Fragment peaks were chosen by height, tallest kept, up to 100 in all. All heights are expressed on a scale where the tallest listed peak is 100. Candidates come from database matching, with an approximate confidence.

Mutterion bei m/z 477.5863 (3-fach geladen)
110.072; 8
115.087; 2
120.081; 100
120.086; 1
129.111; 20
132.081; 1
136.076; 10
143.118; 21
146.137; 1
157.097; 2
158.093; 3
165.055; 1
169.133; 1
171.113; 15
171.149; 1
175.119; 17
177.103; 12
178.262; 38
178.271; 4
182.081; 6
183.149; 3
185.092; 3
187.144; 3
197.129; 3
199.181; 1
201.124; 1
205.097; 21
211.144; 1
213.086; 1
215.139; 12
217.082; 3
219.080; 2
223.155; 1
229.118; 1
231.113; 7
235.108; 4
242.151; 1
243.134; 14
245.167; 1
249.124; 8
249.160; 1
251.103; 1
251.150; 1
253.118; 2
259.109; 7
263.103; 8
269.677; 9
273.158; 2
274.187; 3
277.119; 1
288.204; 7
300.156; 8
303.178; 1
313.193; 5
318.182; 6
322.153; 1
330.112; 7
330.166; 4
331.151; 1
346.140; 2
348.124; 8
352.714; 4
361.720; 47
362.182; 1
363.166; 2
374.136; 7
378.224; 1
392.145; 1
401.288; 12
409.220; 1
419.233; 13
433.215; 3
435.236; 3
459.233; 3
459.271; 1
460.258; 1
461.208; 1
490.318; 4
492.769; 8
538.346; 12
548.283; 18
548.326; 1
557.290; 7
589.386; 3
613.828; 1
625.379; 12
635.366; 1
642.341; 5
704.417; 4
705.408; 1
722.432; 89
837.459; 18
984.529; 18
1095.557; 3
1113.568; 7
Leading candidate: FGLEFDPSHLIR, probability 99%
Mods: none
Formula: C67H99N17O18
Monoisotopic mass: 1429.7354 Da
Precursor mass error: +1.2 ppm
Intensity explained: 77%
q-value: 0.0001
Source protein: Hypothetical conserved protein (RHE_PF00569, Q2JY79)
Position in protein: 166-177
Protein's organism: Rhizobium etli
Observed mass: 1429.737 Da
Order not fixed by the main ion series: none
Peak assignments: [(110.072, "imm(H)"), (120.081, "imm(F)"), (143.118, "int(GL-CO)"), (157.097, "int(PS-CO)"), (158.093, "y1-NH3"), (171.113, "int(GL)"), (175.119, "y1"), (177.103, "a2"), (185.092, "int(PS)"), (205.097, "b2"), (213.086, "int(DP)"), (215.139, "int(LE-CO)"), (223.155, "int(HL-CO)"), (235.108, "int(FD-CO)"), (243.134, "int(LE)"), (249.124, "int(EF-CO)"), (251.150, "int(HL)"), (259.109, "int(EF-H2O)"), (263.103, "int(FD)"), (269.677, "y4 2+"), (277.119, "int(EF)"), (288.204, "y2"), (300.156, "int(GLE)"), (313.193, "y5 2+"), (318.182, "b3"), (322.153, "int(PSH)"), (352.714, "y6-H2O 2+"), (361.720, "y6 2+"), (374.136, "int(EFD-H2O)"), (392.145, "int(EFD)"), (401.288, "y3"), (419.233, "y7 2+"), (435.236, "int(PSHL)"), (492.769, "y8 2+"), (538.346, "y4"), (548.283, "y9-H2O 2+"), (557.290, "y9 2+"), (613.828, "y10 2+"), (625.379, "y5"), (642.341, "y11 2+"), (704.417, "y6-H2O"), (705.408, "y6-NH3"), (722.432, "y6"), (837.459, "y7"), (984.529, "y8"), (1095.557, "y9-H2O"), (1113.568, "y9")]

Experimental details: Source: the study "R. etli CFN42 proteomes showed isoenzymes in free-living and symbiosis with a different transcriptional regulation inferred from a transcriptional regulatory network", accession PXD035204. Sample from Rhizobium etli CFN 42. The peptides come from proteins digested with trypsin. The spectra come from LTQ, and fragmentation was by HCD.